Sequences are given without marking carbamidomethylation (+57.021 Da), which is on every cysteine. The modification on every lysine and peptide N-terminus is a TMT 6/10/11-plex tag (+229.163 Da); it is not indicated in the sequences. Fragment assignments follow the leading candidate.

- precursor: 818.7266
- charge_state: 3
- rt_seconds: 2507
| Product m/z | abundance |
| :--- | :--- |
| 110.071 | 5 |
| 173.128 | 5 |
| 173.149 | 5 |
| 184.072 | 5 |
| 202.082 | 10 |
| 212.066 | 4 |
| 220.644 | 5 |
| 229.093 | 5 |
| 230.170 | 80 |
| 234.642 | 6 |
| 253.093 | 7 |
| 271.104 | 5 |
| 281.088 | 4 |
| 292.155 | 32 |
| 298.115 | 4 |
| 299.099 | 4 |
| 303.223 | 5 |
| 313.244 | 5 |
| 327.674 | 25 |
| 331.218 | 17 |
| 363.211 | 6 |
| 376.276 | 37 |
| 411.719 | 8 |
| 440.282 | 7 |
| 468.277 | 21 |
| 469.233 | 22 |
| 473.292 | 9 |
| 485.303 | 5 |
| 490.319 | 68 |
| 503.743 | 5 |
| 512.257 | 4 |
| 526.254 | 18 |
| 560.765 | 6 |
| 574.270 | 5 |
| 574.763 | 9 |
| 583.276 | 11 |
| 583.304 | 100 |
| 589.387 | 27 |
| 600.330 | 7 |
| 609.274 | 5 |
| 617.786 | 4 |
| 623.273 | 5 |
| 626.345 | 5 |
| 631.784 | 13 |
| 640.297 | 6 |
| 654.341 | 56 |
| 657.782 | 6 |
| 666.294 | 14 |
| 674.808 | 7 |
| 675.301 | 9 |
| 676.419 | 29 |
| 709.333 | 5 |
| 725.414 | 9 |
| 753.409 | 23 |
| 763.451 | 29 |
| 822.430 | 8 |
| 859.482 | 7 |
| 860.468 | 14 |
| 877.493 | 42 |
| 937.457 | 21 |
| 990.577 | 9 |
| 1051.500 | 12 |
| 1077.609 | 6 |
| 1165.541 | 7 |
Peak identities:
583.304	b3
230.170	whole tag
490.319	y2
654.341	b4
877.493	y6
376.276	y1
292.155	b3 2+
763.451	y5
676.419	y4
589.387	y3
327.674	b4 2+
753.409	b5
469.233	b7-H3PO4 2+
468.277	b2
937.457	b7-H3PO4
526.254	b8-H3PO4 2+
331.218	b1
860.468	y6-NH3
1051.500	b8-H3PO4
583.276	b9-H3PO4 2+
202.082	NS internal
473.292	y2-NH3
990.577	y7
725.414	a5
822.430	b6-H3PO4
411.719	b6-H3PO4 2+
253.093	HD internal
859.482	y6-H2O
1165.541	b9-H3PO4
440.282	a2
234.642	b2 2+
1077.609	y8
640.297	b10-H3PO4 2+
184.072	NS-H2O internal
626.345	a4
303.223	a1
229.093	NN internal
110.071	Imm-H
Sequence: THDAVS(+79.97)DNNNSINSSVNK, probability 99%
Elemental formula: C91[13C]8H163N28[15N]2O40P
Error: -0.4 ppm
Share of listed intensity explained: 84%
Species: Plasmodium falciparum
Precursor neutral mass: 2453.158 Da

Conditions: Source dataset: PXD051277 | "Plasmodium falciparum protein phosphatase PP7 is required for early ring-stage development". The biological material was derived from Plasmodium falciparum 3D7. Protease: trypsin. Instrument: Orbitrap Eclipse, HCD.